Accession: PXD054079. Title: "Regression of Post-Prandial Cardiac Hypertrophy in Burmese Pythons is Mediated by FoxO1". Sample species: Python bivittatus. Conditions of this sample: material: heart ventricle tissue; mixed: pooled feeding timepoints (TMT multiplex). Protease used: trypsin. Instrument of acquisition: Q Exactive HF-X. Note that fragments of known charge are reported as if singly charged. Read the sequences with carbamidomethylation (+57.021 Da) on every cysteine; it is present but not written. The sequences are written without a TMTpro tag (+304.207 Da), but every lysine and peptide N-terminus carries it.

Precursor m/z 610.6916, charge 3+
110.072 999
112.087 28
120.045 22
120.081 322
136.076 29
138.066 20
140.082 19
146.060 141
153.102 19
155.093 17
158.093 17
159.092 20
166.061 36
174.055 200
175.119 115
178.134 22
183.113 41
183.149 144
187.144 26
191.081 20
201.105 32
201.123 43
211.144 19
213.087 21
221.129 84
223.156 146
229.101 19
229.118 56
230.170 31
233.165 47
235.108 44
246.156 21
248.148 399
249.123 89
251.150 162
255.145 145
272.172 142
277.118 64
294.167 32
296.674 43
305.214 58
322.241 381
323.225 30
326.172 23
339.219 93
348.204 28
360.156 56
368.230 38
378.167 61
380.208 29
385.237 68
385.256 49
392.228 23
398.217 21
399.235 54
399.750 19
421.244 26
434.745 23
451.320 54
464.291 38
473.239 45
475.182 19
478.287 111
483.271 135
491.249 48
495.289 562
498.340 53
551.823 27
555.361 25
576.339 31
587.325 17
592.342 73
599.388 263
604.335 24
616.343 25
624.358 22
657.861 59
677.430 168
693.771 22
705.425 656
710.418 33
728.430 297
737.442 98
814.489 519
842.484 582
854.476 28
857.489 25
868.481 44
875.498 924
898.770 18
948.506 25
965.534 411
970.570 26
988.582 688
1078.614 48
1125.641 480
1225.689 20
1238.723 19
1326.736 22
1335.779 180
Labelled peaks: 110.072 immonium H, 112.087 immonium R-17, 120.081 immonium F, 158.093 y1-17, 159.092 immonium W, 175.119 y1, 183.149 internal-PI-28, 211.144 internal-PI, 223.156 internal-IH-28, 249.123 internal-FE-28, 251.150 internal-IH, 255.145 y2-17, 272.172 y2, 277.118 internal-FE, 305.214 intact tag, 348.204 internal-PIH, 360.156 internal-FET-18, 368.230 y3-17, 378.167 internal-FET, 385.256 y3, 398.217 internal-HLF, 478.287 b5^2, 491.249 internal-LFET, 495.289 b1, 498.340 y4, 551.823 b6^2, 592.342 b2, 599.388 y5, 616.343 b7^2, 657.861 b8-18^2, 677.430 a3, 705.425 b3, 710.418 y6-18, 728.430 y6, 814.489 a4, 842.484 b4, 857.489 y7-18, 875.498 y7, 970.570 y8-18, 988.582 y8, 1125.641 y9, 1238.723 y10, 1335.779 y11
Suggested sequence: W[Trp->Kynurenin]PIHLFETLLPR
Probability correct: 0.90
Competing matches: none
Modifications: oxidation to kynurenine on W1
Formula: C82[13C]7H137N19[15N]2O20
Theoretical neutral mass: 1829.0524 Da
Bonds covered: 11 of 11
Protein match: Alpha-1,4 glucan phosphorylase (PYGM, A0A9F5J0H7)
Organism: Python bivittatus
Residues whose order the peaks leave open: none